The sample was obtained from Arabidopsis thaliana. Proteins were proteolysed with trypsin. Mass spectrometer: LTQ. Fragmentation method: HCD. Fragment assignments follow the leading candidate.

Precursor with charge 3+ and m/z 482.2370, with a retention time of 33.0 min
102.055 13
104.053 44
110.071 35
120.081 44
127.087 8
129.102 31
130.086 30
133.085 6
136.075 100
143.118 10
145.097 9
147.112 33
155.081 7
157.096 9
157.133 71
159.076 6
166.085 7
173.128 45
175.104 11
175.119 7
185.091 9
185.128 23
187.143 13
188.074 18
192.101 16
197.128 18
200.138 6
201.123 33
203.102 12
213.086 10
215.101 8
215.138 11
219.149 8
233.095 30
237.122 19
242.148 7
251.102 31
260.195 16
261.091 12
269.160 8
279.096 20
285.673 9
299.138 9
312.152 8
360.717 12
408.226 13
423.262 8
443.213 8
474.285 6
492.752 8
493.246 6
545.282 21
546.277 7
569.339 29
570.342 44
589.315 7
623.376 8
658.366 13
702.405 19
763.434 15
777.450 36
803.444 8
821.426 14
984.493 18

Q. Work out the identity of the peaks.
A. 102.055 = immonium E, 104.053 = immonium M, 110.071 = immonium H, 120.081 = immonium F, 129.102 = y1-18, 130.086 = y1-17, 136.075 = immonium Y, 147.112 = y1, 233.095 = a2, 261.091 = b2, 408.226 = y3, 492.752 = y7^2, 545.282 = y4, 658.366 = y5, 821.426 = y6, 984.493 = y7

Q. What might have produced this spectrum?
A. METVYYIHNFK
Confidence: 99%
Other possibilities: -